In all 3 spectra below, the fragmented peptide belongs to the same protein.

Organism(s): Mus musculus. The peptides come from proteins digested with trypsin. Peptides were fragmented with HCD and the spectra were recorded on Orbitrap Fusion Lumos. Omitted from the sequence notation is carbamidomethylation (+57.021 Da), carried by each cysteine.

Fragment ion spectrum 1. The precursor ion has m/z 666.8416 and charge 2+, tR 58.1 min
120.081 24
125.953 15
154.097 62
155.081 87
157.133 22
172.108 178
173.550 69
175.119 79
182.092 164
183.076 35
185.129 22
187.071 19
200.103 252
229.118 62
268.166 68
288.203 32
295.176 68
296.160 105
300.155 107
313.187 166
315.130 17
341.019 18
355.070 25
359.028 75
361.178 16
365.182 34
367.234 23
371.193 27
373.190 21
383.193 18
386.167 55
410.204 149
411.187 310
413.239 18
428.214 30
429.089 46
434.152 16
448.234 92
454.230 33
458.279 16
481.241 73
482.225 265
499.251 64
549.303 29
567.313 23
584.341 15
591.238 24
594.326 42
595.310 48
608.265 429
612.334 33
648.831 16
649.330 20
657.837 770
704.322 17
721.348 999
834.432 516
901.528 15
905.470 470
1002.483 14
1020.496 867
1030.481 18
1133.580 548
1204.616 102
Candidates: {"QAIDAILCCLR": "99%"}
Peak labels:
ion	m/z
y1	175.119
y2	288.203
y3	448.234
y4	608.265
y5	721.348
y5(2+)	361.178
y6	834.432
y7	905.470
y8	1020.496
y9	1133.580
y10	1204.616
b2	200.103
b3	313.187
b4	428.214
b5	499.251
b6	612.334
y4-17	591.238
y5-17	704.322
y8-18	1002.483
b2-18	182.092
b2-17	183.076
b3-18	295.176
b3-17	296.160
b4-18	410.204
b4-17	411.187
b5-18	481.241
b5-17	482.225
b6-18	594.326
b6-17	595.310
a2	172.108
a6	584.341
prec-18(2+)	657.837
internal AI-28	157.133
internal AI	185.129
internal DA	187.071
internal ID	229.118
internal AID	300.155
internal AIDA	371.193
internal IDAI	413.239
internal LCC	434.152

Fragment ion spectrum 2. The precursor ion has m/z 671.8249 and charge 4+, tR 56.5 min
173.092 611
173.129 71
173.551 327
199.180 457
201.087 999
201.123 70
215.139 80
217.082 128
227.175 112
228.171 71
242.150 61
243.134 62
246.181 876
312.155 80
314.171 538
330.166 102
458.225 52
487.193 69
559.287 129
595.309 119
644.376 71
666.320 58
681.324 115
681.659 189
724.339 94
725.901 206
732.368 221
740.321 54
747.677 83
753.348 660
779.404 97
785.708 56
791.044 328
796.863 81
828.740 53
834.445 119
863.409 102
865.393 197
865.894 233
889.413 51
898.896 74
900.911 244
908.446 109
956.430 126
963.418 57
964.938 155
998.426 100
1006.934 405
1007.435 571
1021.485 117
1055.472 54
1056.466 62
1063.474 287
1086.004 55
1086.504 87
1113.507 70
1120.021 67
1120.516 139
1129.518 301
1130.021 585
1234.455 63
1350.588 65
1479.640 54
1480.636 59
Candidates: {"AEIISEIQAHLEACQQMHSFDVK": "99%"}
Peak labels:
ion	m/z
y2	246.181
y5	595.309
y6	732.368
y7	863.409
y11	1350.588
y12	1479.640
y12(2+)	740.321
y13(2+)	796.863
y14(2+)	865.393
y15(2+)	900.911
y16(2+)	964.938
y17(2+)	1021.485
y17(3+)	681.324
y18(2+)	1086.004
y18(3+)	724.339
y19(2+)	1129.518
y19(3+)	753.348
y20(3+)	791.044
y21(3+)	828.740
b2	201.087
b3	314.171
y2-18	228.171
y16-17(2+)	956.430
y19-18(2+)	1120.516
a2	173.092
internal IS-28	173.129
internal II-28	199.180
internal IS	201.123
internal EI-28	215.139
internal SE	217.082
internal II	227.175
internal IQ	242.150
internal EI	243.134
internal ISE-18	312.155
internal ISE	330.166
internal SEIQ	458.225
internal HSFD	487.193
y17(3+) 13C	681.659
y14(2+) 13C	865.894
y18(2+) 13C	1086.504
y19(2+) 13C	1130.021
y12 13C	1480.636

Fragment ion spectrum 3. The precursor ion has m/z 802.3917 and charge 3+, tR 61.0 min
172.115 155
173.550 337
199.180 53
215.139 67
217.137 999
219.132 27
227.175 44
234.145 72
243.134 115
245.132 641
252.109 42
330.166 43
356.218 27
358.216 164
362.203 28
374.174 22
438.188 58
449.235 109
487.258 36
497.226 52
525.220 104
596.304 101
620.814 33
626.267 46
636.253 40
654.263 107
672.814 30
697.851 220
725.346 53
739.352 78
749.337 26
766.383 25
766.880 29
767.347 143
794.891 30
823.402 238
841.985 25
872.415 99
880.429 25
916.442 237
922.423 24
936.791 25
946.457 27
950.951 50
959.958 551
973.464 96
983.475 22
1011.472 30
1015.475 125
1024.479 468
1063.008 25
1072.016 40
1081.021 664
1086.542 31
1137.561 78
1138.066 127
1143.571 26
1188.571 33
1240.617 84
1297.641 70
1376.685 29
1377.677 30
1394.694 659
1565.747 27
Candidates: {"MLLESWGGHPGPGLTFEFSQSK": "99%"}
Peak labels:
ion	m/z
y2	234.145
y3	362.203
y4	449.235
y5	596.304
y6	725.346
y7	872.415
y8	973.464
y9	1086.542
y10	1143.571
y11	1240.617
y11(2+)	620.814
y12	1297.641
y13	1394.694
y13(2+)	697.851
y14(2+)	766.383
y15(2+)	794.891
y16(2+)	823.402
y17(2+)	916.442
y18(2+)	959.958
y19(2+)	1024.479
y20(2+)	1081.021
y21(2+)	1137.561
b2	245.132
b3	358.216
b4	487.258
b9	1011.472
y13-18	1376.685
y13-17	1377.677
y18-18(2+)	950.951
y19-18(2+)	1015.475
y20-18(2+)	1072.016
a2	217.137
a9	983.475
internal LL-28	199.180
internal LT	215.139
internal LL	227.175
internal LE	243.134
internal GGH	252.109
internal LES	330.166
internal LLE	356.218
internal WGGH	438.188
y14(2+) 13C	766.880
y21(2+) 13C	1138.066

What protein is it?
2'-5'-oligoadenylate synthase 3 (Oas3, Q8VI93).

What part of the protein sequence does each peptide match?
MLLESWGGHPGPGLTFEFSQSK (102-123), QAIDAILCCLR (488-498), AEIISEIQAHLEACQQMHSFDVK (888-910).

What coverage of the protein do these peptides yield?
5% coverage, from 56 of 1138 residues.